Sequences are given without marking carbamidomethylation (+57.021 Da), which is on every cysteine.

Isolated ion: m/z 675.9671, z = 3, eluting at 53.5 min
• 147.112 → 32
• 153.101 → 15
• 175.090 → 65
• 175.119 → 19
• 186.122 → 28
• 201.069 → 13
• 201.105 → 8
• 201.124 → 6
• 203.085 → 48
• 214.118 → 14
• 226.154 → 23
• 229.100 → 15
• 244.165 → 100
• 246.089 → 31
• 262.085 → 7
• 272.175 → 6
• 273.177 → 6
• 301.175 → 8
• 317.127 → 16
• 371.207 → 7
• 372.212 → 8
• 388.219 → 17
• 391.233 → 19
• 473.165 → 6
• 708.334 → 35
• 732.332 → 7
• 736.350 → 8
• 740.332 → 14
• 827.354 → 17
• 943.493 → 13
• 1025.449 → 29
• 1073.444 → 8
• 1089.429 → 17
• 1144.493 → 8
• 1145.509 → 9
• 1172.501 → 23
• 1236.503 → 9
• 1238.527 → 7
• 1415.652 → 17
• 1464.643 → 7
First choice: MAMNVPM[+15.9949]EDMRSPEFPK - 45%; MAMNVPMEDM[+15.9949]RSPEFPK - 35%
Measured neutral mass: 2024.879 Da
Peak identities (top candidate): y1 = 147.112, y2 = 244.165, y3 = 391.233, y12²⁺ = 740.332, b2 = 203.085, y2-H2O = 226.154, y12-CH4SO = 1415.652, y12-CH4SO²⁺ = 708.334, a2 = 175.090, internal AMN = 317.127

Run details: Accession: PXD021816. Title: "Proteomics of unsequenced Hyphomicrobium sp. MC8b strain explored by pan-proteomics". Sample organism: Hyphomicrobium sp. MC8b. Sample details: strain: MC8b; material: cells; medium: mineral minimal medium; time: exponential phase; genome: PRJEB40967. Digestion was done with trypsin. Instrument for these spectra: Q Exactive HF.